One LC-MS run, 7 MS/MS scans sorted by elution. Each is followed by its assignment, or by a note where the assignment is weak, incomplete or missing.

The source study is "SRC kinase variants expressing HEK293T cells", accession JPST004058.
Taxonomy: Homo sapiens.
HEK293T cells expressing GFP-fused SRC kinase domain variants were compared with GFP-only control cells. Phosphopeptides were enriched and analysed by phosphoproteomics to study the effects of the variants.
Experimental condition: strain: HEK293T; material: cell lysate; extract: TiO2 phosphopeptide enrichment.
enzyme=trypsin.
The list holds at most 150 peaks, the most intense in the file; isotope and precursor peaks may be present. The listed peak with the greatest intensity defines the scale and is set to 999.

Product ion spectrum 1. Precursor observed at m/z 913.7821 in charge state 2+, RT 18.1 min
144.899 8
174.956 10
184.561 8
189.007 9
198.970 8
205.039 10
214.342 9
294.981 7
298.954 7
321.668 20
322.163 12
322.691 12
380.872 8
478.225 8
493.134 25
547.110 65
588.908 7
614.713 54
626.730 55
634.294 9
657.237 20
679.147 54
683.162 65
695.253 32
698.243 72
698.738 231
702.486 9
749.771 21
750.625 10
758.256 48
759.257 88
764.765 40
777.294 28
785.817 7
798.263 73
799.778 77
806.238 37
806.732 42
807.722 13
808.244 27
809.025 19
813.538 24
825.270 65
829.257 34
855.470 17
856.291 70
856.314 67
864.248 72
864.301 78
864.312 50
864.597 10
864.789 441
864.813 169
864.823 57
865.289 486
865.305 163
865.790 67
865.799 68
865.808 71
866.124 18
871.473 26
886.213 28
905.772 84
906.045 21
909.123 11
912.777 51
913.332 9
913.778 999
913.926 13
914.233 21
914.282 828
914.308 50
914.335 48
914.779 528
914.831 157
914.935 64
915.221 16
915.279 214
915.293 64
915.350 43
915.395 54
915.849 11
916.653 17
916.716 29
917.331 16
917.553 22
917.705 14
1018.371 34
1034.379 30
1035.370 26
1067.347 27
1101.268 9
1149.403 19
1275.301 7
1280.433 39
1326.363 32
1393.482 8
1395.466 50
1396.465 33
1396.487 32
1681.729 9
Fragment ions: -
Peptide: unassigned

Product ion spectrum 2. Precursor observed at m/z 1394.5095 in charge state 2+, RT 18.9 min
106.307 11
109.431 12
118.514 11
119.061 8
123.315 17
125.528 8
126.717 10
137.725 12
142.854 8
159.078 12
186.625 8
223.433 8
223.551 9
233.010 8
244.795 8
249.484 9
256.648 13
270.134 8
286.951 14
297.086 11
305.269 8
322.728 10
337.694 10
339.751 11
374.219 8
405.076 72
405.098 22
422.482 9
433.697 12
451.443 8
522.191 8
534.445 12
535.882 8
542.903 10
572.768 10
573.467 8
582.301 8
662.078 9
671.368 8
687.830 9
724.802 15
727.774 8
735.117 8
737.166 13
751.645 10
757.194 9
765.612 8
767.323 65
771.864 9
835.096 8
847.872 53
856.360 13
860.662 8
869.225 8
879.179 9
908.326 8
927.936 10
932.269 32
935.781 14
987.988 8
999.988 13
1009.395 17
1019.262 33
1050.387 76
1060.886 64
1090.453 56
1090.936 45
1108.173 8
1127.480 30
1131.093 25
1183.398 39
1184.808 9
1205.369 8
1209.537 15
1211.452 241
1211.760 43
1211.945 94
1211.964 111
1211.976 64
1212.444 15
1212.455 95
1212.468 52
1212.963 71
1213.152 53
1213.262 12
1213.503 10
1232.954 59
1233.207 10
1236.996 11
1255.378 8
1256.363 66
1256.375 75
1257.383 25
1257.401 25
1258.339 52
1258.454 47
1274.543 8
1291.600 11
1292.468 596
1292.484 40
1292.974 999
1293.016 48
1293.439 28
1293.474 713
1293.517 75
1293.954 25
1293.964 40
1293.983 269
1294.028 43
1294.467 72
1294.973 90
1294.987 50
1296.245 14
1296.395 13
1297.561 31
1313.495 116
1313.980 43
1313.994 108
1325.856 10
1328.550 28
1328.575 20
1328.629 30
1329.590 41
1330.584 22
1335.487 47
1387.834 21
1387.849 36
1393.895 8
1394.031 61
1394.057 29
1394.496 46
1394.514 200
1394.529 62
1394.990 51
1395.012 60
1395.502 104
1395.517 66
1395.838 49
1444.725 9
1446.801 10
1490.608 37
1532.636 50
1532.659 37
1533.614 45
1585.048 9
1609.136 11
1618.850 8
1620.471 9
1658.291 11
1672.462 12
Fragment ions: -
Peptide: no reliable match

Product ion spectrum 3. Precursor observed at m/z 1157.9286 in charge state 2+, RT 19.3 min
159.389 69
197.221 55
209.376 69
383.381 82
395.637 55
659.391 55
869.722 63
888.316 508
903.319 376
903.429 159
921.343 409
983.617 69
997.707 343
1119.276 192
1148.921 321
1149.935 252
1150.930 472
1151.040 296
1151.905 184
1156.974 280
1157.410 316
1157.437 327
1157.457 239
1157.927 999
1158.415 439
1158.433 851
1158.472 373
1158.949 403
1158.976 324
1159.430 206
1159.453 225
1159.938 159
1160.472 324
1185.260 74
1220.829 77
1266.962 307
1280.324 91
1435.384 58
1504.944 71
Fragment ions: -
Peptide: no confident match

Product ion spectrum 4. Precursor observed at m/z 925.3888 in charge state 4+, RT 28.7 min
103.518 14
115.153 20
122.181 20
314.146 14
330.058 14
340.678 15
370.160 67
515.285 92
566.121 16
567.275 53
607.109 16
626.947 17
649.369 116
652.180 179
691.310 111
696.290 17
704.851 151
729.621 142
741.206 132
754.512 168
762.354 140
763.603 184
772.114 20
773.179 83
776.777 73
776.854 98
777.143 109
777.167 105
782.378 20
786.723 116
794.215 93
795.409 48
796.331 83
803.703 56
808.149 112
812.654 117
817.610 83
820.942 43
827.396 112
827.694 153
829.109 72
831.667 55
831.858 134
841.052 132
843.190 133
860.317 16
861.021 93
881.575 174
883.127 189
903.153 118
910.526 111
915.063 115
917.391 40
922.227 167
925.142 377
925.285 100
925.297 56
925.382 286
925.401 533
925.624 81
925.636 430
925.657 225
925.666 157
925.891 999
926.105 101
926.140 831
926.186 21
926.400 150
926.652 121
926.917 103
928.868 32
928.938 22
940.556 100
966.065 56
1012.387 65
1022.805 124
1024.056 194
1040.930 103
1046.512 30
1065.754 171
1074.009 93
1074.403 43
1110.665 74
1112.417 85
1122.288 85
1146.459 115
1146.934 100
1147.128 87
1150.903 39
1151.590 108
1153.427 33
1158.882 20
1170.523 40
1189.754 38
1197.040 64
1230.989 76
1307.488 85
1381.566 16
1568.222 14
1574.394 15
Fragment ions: -
Peptide: none found

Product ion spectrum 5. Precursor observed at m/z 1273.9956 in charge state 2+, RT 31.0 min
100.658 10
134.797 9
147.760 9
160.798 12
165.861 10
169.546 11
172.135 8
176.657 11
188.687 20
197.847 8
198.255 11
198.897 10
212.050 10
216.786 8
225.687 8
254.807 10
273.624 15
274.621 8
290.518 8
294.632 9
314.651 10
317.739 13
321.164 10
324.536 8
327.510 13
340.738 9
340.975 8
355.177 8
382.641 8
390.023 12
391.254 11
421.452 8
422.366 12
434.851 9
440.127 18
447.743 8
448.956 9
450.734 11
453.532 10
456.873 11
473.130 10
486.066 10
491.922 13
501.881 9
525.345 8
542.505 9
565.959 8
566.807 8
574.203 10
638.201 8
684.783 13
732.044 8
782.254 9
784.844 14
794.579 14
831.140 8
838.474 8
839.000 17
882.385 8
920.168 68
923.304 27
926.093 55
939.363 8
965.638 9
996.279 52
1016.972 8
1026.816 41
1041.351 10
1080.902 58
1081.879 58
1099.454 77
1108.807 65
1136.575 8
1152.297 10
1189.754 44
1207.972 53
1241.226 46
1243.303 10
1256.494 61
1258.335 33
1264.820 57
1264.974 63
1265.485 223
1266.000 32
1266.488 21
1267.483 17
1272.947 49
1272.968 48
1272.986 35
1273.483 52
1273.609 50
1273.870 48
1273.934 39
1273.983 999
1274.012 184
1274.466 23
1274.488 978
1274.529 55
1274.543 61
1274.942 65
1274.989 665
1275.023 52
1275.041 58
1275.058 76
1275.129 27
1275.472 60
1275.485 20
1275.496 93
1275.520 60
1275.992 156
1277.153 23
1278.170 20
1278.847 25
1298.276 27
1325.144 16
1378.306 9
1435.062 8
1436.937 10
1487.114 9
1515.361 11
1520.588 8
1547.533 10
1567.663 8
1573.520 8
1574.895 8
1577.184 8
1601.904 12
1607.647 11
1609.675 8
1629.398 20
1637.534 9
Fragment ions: -
Peptide: unknown

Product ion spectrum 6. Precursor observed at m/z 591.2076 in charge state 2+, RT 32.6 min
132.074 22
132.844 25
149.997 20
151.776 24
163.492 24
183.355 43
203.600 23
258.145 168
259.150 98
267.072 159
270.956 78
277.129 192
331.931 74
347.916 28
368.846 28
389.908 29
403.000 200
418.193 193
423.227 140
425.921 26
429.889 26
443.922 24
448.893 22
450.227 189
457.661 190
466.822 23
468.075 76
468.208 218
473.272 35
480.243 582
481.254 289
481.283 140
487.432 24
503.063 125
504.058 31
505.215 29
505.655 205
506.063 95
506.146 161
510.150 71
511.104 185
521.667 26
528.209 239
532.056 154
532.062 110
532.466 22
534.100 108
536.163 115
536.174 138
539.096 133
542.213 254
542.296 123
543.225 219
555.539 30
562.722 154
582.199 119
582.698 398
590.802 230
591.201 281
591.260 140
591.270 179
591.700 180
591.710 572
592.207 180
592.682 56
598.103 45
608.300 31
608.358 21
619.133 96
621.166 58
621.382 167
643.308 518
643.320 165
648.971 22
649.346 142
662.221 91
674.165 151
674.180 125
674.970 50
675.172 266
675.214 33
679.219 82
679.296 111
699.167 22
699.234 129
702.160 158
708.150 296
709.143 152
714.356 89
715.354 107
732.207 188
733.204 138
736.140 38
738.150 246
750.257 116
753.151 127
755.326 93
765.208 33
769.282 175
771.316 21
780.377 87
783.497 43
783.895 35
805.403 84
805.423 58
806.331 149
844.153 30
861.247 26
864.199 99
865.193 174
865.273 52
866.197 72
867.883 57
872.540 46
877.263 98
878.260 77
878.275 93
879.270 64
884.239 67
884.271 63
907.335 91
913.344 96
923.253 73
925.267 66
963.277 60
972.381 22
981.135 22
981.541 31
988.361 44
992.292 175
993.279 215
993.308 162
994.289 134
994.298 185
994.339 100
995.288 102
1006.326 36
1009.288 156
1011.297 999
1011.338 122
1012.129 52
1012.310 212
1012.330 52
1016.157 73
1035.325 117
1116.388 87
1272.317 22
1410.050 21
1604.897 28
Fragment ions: -
Peptide: no peptide assigned

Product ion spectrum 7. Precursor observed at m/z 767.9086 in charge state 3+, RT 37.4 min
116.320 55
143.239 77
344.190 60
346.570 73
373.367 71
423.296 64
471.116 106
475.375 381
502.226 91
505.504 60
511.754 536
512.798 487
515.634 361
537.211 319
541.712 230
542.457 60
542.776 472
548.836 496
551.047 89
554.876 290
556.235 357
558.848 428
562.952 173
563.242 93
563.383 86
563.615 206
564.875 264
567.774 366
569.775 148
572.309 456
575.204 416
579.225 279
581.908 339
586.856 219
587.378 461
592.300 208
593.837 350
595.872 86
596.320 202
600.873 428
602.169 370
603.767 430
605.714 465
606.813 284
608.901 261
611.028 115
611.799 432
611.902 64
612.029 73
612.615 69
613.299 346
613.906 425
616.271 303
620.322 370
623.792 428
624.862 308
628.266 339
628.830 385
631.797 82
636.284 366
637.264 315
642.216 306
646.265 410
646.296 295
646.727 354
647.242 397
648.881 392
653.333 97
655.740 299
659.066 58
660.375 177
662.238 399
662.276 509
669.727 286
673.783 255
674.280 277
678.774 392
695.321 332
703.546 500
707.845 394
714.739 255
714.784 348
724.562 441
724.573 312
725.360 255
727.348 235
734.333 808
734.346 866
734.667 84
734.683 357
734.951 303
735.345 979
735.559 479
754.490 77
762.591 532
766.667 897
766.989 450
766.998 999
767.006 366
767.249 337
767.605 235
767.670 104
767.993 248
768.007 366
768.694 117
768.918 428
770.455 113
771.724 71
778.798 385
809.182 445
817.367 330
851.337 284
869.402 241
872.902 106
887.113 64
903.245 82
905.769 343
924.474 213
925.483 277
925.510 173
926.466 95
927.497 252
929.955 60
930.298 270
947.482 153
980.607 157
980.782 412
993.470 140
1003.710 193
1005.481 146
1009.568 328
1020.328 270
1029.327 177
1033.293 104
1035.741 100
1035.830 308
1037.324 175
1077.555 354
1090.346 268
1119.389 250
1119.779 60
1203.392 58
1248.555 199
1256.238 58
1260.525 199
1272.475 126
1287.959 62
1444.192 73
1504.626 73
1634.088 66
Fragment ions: -
Peptide: no reliable match